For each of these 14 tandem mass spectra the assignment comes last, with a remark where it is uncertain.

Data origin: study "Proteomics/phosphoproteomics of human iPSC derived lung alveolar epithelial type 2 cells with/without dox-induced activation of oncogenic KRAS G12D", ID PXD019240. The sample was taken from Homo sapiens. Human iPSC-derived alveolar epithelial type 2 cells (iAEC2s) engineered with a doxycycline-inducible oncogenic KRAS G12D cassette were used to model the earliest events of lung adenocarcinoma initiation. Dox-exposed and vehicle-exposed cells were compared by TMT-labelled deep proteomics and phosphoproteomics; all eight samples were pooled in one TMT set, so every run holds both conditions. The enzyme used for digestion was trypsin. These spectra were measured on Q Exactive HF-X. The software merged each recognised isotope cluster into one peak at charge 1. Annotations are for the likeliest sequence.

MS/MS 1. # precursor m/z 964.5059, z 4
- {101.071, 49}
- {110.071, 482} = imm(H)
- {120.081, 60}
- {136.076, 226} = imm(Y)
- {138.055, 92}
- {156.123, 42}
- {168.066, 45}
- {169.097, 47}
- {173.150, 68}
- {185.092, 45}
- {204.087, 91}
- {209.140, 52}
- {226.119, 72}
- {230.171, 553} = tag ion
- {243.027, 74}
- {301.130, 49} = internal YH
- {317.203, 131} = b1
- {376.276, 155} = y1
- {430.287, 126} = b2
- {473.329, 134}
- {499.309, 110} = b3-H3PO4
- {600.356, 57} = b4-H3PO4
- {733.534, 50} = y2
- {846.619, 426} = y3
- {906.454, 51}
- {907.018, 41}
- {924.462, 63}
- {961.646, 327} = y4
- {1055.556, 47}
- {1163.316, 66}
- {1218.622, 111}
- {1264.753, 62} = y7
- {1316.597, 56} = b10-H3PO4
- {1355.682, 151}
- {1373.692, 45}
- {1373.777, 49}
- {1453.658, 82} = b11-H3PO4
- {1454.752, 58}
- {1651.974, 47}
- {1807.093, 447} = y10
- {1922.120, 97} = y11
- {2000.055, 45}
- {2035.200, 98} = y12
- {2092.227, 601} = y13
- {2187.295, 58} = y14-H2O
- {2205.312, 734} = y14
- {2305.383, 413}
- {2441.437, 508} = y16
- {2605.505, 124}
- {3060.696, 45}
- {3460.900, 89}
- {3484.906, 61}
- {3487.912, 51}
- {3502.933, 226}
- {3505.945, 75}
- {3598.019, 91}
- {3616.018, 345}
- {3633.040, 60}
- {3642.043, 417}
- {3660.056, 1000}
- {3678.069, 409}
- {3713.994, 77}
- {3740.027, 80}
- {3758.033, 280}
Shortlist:
- (+229.16)-SLS(+79.97)TS(+79.97)GESLYHVLGLDK(+229.16)NATSDDIK(+229.16)K(+229.16) (prob. 0.40)
- (+229.16)-SLS(+79.97)TSGES(+79.97)LYHVLGLDK(+229.16)NATSDDIK(+229.16)K(+229.16) (prob. 0.25)
- (+229.16)-SLST(+79.97)S(+79.97)GESLYHVLGLDK(+229.16)NATSDDIK(+229.16)K(+229.16) (prob. 0.10)
- (+229.16)-SLS(+79.97)TSGESLY(+79.97)HVLGLDK(+229.16)NATSDDIK(+229.16)K(+229.16) (prob. 0.05)
The peaks do not settle the modification site.

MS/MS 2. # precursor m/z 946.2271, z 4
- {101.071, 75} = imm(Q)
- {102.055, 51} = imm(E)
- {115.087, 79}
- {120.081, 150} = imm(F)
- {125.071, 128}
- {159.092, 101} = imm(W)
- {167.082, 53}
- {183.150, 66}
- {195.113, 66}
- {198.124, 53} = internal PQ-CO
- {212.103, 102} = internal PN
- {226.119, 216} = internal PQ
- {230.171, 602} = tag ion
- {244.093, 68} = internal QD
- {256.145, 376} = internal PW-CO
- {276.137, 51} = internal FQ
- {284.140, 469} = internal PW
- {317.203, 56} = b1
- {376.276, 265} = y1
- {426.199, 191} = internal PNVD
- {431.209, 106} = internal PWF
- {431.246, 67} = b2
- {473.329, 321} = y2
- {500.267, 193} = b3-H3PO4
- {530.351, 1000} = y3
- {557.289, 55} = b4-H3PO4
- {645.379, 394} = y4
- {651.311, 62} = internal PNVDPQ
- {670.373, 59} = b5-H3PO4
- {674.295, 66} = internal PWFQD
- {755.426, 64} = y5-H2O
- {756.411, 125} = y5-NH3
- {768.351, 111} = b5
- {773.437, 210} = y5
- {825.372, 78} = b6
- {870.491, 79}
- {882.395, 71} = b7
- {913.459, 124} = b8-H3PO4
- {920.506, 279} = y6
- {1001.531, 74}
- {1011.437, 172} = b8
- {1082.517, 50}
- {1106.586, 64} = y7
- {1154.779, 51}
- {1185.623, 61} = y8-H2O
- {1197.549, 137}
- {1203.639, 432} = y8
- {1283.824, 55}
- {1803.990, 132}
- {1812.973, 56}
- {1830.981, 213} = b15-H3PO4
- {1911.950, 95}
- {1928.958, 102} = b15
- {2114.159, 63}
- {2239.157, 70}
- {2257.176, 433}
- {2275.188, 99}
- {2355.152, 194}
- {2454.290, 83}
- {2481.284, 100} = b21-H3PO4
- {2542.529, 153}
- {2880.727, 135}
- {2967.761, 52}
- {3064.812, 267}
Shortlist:
- (+229.16)-SNS(+79.97)GLGGEVSGVMSK(+229.16)PNVDPQPWFQDGPK(+229.16) (prob. 0.99)

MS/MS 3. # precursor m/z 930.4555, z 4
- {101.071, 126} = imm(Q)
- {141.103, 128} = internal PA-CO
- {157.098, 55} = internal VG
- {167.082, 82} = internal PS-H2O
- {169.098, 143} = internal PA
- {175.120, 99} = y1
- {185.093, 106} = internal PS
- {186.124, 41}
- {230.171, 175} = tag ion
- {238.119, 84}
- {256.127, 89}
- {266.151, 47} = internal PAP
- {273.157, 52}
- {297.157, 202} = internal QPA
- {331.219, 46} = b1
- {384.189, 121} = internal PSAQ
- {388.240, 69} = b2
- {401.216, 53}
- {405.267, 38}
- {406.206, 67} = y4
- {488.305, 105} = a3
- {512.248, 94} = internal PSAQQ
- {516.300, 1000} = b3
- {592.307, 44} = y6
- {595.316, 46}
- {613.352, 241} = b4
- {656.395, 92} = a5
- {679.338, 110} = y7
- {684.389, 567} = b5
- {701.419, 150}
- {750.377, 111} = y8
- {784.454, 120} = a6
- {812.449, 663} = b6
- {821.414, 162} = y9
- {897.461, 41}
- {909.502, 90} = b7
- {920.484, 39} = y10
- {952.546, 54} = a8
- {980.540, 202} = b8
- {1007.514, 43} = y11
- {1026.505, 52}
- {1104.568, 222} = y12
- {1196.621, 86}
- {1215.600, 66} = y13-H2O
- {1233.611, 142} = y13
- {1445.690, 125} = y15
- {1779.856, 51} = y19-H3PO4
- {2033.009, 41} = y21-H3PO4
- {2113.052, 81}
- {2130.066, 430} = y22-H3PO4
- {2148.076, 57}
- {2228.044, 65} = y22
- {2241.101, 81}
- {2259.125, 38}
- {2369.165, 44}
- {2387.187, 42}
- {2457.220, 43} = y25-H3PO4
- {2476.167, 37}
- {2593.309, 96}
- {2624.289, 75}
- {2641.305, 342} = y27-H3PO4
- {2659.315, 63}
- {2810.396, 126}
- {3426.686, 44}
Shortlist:
- (+229.16)-TGQPAQPAPSAQQPPRPPAS(+79.97)PDEPSVAASSVGSSR (prob. 0.95)

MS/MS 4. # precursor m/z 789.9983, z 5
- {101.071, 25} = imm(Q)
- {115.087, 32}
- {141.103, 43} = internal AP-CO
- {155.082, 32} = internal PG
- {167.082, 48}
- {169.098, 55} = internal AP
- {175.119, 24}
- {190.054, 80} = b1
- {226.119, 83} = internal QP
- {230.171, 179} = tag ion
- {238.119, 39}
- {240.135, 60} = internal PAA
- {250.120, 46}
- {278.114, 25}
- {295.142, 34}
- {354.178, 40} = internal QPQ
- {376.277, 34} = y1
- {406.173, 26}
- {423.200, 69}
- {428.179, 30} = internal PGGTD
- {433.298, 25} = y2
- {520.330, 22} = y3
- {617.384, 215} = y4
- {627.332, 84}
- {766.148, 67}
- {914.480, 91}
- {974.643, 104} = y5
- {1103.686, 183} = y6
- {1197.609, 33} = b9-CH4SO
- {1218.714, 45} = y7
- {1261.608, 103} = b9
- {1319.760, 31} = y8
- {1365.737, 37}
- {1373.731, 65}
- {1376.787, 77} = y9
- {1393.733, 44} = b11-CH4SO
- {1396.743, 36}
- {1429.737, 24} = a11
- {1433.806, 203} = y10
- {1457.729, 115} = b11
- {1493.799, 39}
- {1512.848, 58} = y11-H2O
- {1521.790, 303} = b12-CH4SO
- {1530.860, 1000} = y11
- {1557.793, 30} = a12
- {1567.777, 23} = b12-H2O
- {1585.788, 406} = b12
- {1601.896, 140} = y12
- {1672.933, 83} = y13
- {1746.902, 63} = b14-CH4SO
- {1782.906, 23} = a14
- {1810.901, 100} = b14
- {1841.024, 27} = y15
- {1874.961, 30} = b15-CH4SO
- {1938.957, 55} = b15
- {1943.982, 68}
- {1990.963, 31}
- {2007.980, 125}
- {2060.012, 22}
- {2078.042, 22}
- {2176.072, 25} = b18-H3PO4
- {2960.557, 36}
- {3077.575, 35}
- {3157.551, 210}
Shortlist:
- (+42.01)-M(+15.99)EEGGRDK(+229.16)APVQPQQS(+79.97)PAAAPGGTDEK(+229.16)PSGK(+229.16) (prob. 0.99)

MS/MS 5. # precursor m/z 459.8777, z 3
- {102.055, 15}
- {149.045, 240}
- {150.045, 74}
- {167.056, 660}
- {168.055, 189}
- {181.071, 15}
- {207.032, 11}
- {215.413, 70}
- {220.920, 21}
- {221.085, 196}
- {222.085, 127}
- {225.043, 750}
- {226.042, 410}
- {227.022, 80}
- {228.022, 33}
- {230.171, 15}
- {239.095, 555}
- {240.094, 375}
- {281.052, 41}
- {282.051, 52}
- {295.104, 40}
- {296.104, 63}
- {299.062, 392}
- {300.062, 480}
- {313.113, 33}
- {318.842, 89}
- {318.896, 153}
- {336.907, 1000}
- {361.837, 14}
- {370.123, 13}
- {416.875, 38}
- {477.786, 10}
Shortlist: unidentified

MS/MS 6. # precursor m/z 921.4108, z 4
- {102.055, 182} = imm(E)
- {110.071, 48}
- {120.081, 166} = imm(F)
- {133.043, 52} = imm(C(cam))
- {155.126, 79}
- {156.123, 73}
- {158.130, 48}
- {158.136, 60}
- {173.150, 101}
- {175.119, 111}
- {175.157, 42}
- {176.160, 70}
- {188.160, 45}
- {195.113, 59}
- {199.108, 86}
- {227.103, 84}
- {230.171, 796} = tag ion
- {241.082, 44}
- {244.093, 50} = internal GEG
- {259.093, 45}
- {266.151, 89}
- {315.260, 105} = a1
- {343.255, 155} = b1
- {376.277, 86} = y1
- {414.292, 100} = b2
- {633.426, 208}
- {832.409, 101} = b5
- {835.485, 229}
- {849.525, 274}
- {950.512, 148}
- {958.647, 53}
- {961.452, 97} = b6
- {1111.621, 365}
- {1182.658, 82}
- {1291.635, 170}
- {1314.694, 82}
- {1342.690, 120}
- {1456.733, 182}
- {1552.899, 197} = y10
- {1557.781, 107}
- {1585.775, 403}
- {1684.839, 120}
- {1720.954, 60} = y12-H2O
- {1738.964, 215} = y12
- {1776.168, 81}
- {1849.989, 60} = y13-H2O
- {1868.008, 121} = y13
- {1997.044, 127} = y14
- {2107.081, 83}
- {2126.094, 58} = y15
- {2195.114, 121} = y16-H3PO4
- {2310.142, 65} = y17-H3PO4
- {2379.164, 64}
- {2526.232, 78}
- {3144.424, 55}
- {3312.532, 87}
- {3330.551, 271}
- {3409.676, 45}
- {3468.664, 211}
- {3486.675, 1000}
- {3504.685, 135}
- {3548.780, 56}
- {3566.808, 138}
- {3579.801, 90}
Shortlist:
- (+229.16)-IAC(+57.02)EEEFS(+79.97)DS(+79.97)EEEGEGGRK(+229.16)NSSNFK(+229.16) (prob. 0.99)

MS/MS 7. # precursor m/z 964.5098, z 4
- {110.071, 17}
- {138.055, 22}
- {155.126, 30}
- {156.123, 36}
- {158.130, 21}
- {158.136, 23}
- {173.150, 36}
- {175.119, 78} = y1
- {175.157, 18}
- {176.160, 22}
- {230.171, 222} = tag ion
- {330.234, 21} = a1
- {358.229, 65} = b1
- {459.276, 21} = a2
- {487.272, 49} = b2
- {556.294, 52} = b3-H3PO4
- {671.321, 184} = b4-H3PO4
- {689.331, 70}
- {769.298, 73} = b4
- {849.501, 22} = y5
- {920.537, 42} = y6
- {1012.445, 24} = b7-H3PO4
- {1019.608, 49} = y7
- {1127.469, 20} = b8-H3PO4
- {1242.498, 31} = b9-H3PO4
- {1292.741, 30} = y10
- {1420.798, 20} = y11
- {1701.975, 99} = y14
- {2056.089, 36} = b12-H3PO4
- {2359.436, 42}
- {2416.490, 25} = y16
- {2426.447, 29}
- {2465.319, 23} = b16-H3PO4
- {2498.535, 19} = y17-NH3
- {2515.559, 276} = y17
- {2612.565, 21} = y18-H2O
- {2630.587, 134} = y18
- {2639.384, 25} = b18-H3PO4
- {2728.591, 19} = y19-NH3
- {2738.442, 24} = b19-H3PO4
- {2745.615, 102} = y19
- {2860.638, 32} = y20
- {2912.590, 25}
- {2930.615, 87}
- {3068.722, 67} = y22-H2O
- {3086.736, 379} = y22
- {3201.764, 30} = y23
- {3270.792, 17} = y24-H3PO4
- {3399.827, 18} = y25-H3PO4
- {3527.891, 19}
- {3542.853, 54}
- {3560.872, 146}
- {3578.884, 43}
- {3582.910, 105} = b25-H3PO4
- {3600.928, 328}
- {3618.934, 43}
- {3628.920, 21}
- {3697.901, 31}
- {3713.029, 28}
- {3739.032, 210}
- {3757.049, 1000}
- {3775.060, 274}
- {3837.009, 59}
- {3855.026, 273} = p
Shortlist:
- (+229.16)-QES(+79.97)DPEDDDVK(+229.16)K(+229.16)PALQSSVVATSK(+229.16)ER (prob. 0.99)

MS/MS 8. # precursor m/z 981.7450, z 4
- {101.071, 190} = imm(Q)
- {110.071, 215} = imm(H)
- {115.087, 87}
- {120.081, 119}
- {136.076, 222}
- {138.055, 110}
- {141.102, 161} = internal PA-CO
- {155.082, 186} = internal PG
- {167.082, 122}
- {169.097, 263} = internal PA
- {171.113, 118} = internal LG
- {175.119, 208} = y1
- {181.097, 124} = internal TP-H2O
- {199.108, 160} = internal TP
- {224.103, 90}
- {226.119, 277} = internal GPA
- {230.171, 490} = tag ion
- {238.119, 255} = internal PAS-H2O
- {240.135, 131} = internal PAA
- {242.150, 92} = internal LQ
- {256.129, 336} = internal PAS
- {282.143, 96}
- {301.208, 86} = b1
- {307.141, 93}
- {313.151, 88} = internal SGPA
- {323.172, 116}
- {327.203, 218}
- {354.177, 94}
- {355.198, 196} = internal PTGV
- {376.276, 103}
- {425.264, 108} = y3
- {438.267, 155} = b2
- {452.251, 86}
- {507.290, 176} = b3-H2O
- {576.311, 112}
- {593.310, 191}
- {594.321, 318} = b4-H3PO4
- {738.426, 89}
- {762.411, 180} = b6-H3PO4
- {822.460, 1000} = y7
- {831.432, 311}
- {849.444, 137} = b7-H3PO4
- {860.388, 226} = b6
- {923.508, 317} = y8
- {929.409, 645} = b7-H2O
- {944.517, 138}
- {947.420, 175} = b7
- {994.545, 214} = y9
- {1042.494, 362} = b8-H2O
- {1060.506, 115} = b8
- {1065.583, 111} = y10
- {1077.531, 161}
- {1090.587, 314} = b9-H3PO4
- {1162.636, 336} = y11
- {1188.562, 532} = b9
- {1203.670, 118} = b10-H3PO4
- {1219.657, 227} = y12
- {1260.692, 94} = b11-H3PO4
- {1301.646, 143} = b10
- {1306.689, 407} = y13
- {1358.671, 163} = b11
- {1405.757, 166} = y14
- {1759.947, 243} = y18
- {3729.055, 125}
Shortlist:
- (+229.16)-AHSS(+79.97)PASLQLGAVS(+79.97)PGTLTPTGVVSGPAATPTAQHLR (prob. 0.30)
- (+229.16)-AHS(+79.97)SPASLQLGAVS(+79.97)PGTLTPTGVVSGPAATPTAQHLR (prob. 0.25)
- (+229.16)-AHSS(+79.97)PASLQLGAVSPGTLT(+79.97)PTGVVSGPAATPTAQHLR (prob. 0.15)
- (+229.16)-AHS(+79.97)SPASLQLGAVSPGTLT(+79.97)PTGVVSGPAATPTAQHLR (prob. 0.15)
The peaks do not settle the modification site.

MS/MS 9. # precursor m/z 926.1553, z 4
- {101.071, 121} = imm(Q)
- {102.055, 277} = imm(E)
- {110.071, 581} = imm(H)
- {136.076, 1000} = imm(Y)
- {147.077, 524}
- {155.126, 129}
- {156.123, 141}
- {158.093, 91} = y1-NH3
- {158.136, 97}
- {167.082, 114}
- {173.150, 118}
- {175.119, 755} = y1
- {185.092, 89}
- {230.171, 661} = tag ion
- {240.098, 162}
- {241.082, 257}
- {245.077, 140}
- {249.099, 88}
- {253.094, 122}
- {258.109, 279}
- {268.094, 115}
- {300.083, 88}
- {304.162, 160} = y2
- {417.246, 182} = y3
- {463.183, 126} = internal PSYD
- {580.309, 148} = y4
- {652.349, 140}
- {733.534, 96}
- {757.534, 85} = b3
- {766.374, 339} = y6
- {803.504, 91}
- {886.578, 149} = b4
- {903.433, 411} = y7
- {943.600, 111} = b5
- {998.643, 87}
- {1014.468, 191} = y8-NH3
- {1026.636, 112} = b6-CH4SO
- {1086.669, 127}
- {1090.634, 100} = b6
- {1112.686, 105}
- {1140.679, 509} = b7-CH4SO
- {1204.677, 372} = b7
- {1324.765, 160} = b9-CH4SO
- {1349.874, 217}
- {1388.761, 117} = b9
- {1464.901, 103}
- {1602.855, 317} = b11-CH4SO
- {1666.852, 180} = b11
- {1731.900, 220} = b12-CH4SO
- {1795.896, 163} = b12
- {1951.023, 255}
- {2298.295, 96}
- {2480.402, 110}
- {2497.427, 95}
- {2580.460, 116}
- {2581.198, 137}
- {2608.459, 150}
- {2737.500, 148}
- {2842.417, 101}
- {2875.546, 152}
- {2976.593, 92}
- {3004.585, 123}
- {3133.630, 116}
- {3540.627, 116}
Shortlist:
- (+229.16)-GLK(+229.16)EGM(+15.99)NPSYDEYADS(+79.97)DEDQHDAYLER (prob. 0.95)

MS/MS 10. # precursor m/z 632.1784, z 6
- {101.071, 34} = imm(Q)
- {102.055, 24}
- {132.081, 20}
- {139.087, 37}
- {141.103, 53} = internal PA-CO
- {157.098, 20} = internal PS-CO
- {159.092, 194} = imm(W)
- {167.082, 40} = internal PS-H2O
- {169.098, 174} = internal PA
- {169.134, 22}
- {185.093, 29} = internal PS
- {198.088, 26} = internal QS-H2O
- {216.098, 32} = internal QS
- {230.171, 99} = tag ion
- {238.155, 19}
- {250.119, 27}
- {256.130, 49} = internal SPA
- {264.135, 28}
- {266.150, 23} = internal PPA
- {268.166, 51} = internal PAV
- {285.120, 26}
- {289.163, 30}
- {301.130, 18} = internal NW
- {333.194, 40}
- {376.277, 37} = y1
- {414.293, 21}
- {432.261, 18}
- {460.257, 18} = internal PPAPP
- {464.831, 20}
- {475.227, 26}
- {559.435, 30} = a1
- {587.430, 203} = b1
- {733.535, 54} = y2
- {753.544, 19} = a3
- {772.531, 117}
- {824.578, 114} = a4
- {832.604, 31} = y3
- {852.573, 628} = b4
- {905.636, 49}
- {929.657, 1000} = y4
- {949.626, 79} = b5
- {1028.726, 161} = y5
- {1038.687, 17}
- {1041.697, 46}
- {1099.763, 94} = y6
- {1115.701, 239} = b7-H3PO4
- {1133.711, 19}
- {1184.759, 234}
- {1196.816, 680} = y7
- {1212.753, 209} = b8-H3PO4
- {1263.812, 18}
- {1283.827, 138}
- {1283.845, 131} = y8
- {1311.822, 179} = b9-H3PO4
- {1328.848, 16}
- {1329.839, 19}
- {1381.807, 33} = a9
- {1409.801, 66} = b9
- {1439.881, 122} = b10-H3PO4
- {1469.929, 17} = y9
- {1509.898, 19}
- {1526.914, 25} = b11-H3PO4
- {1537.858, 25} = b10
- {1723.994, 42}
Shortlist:
- (+229.16)-K(+229.16)PPAPPS(+79.97)PVQSQS(+79.97)PSTNWSPAVPVK(+229.16)K(+229.16) (prob. 0.60)
- (+229.16)-K(+229.16)PPAPPS(+79.97)PVQSQSPS(+79.97)TNWSPAVPVK(+229.16)K(+229.16) (prob. 0.20)
- (+229.16)-K(+229.16)PPAPPS(+79.97)PVQSQSPST(+79.97)NWSPAVPVK(+229.16)K(+229.16) (prob. 0.05)
The peaks do not settle the modification site.

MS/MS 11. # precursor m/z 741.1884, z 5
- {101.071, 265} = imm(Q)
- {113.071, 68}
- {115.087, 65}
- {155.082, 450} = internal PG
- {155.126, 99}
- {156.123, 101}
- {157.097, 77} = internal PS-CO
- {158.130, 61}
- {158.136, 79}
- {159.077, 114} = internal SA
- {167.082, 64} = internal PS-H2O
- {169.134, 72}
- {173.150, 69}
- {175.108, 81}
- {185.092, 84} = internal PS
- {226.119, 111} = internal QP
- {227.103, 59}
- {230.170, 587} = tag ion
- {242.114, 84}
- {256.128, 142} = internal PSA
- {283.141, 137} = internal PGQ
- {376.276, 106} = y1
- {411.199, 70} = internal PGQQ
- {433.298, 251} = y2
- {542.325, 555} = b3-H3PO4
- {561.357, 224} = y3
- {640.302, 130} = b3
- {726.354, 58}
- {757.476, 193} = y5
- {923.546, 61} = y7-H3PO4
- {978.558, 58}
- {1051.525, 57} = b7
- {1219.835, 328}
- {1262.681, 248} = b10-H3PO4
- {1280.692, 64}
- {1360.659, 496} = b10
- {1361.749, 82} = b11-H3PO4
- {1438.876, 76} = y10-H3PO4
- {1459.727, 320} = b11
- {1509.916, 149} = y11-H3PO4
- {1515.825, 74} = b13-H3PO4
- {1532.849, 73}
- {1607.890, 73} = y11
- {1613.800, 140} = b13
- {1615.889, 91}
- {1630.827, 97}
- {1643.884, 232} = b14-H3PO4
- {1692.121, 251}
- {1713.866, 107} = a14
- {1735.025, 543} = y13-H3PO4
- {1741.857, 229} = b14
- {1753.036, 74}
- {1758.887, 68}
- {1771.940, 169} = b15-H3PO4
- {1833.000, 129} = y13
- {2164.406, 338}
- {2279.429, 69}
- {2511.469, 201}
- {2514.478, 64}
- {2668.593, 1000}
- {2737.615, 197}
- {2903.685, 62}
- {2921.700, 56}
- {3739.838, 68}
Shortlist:
- (+229.16)-RSS(+79.97)PSARPPDVPGQQPQAAK(+229.16)SPS(+79.97)PVQGK(+229.16) (prob. 0.60)
- (+229.16)-RSS(+79.97)PSARPPDVPGQQPQAAK(+229.16)S(+79.97)PSPVQGK(+229.16) (prob. 0.15)
- (+229.16)-RS(+79.97)SPSARPPDVPGQQPQAAK(+229.16)SPS(+79.97)PVQGK(+229.16) (prob. 0.15)
The peaks do not settle the modification site.

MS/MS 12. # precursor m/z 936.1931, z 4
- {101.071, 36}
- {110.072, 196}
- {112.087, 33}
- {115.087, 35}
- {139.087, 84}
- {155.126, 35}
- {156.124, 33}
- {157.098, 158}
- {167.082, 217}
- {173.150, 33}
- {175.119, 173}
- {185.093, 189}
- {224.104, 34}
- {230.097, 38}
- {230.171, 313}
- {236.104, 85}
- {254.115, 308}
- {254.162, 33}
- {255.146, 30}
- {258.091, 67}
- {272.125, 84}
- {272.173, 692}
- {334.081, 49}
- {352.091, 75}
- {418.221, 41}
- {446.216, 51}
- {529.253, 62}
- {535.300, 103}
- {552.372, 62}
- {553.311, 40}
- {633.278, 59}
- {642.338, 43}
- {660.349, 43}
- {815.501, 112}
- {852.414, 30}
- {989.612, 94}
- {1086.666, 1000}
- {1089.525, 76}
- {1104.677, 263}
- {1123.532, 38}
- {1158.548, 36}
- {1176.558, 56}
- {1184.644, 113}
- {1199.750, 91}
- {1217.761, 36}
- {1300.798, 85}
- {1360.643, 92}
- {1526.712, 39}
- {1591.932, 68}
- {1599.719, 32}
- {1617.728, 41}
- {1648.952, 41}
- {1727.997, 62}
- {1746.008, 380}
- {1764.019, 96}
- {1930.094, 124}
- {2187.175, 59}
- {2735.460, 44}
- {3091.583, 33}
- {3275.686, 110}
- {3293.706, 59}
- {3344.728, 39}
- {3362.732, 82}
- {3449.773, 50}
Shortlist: no peptide assigned

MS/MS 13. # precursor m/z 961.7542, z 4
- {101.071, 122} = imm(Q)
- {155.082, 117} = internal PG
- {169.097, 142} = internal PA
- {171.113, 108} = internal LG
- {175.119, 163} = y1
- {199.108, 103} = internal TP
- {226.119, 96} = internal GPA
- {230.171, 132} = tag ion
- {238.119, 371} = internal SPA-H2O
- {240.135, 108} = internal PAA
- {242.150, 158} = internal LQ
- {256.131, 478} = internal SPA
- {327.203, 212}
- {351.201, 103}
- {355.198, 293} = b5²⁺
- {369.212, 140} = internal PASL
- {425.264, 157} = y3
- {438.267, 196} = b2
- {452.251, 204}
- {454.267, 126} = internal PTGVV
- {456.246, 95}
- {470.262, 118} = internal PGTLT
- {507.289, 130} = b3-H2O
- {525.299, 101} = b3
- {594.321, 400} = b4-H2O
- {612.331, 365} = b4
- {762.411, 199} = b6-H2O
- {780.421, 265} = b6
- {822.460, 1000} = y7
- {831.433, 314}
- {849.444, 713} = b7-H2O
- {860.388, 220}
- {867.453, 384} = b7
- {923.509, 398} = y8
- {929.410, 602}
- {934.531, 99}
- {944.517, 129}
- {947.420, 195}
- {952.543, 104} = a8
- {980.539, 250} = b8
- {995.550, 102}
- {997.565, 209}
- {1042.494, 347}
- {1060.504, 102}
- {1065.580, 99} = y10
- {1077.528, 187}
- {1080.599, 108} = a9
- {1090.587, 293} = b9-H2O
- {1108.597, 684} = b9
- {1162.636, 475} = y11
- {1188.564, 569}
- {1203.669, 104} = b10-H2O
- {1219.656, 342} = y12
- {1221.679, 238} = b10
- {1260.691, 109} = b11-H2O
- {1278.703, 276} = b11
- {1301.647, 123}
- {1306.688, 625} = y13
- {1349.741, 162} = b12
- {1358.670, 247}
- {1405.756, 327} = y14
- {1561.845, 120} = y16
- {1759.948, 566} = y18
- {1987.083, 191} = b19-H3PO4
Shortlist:
- (+229.16)-AHSSPASLQLGAVS(+79.97)PGTLTPTGVVSGPAATPTAQHLR (prob. 0.70)
- (+229.16)-AHSSPASLQLGAVSPGTLT(+79.97)PTGVVSGPAATPTAQHLR (prob. 0.20)
The peaks do not settle the modification site.

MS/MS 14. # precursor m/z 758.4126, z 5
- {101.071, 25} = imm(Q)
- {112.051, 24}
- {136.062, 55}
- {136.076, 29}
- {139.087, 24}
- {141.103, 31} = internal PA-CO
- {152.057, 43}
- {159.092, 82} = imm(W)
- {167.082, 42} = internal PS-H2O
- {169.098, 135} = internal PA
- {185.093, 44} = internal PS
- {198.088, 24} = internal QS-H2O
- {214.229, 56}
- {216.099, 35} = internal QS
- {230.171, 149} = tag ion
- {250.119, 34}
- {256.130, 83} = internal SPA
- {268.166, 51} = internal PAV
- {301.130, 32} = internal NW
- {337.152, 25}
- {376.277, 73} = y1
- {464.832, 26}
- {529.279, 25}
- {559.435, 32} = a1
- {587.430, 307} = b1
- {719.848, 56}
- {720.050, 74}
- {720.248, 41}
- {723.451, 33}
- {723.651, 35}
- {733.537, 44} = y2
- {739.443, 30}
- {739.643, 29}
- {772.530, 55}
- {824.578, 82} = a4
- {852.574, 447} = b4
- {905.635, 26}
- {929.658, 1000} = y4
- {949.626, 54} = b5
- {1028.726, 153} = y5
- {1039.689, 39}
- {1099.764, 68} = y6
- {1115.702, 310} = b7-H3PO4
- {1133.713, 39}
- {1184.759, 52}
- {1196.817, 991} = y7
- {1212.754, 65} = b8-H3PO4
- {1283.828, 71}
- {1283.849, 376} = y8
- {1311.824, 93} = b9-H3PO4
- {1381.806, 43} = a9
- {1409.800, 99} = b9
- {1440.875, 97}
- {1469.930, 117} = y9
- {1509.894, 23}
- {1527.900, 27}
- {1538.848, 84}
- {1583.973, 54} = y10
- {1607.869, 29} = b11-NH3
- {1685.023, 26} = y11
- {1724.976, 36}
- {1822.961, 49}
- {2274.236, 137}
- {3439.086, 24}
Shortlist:
- (+229.16)-K(+229.16)PPAPPS(+79.97)PVQSQS(+79.97)PSTNWSPAVPVK(+229.16)K(+229.16) (prob. 0.50)
- (+229.16)-K(+229.16)PPAPPS(+79.97)PVQS(+79.97)QSPSTNWSPAVPVK(+229.16)K(+229.16) (prob. 0.20)
- (+229.16)-K(+229.16)PPAPPS(+79.97)PVQSQSPS(+79.97)TNWSPAVPVK(+229.16)K(+229.16) (prob. 0.15)
- (+229.16)-K(+229.16)PPAPPSPVQSQS(+79.97)PS(+79.97)TNWSPAVPVK(+229.16)K(+229.16) (prob. 0.05)
The peaks do not settle the modification site.